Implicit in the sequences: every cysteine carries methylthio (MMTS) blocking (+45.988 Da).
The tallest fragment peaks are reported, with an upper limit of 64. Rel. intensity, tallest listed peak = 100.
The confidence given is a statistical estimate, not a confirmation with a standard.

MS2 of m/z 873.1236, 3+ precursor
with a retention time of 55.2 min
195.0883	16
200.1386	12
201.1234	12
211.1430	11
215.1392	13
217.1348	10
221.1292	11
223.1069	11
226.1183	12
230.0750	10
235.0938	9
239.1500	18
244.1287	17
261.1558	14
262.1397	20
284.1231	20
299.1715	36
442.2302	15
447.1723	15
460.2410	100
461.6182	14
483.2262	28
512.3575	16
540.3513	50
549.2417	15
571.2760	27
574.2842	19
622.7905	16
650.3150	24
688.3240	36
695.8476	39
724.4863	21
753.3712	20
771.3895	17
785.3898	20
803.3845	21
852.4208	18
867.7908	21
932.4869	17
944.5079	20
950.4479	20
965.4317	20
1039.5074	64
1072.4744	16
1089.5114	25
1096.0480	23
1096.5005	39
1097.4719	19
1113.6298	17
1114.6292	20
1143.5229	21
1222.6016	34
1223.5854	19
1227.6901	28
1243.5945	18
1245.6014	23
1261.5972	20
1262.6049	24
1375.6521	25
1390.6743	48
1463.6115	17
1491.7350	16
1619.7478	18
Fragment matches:
239.1500 → b2-H2O
244.1287 → y2-H2O
262.1397 → y2
284.1231 → int. PAD
299.1715 → int. QGL
442.2302 → y4-H2O
460.2410 → y4
512.3575 → a5
540.3513 → b5
571.2760 → y5-NH3
574.2842 → int. PLTFD
695.8476 → y12^2
944.5079 → y8
1039.5074 → y18^2
1096.0480 → y19^2
1113.6298 → b10
1114.6292 → b10 iso1
1222.6016 → y10
1390.6743 → y12
1619.7478 → y14
Call: KQGLLPLTFDNPADYDKIQPTDK (confidence 90%)
Modifications: none | Formula: C118H185N29O38 | Precursor error: +2.1 ppm | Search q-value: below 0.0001 | Protein: Aconitate hydratase, mitochondrial (LOC103510188, A0A3Q0IZI1) | Measured neutral mass: 2616.349 Da

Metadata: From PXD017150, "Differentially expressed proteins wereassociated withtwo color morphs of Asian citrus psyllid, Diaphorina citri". The biological material was derived from Diaphorina citri. Protease for the digest: trypsin. Acquisition was done on Q Exactive.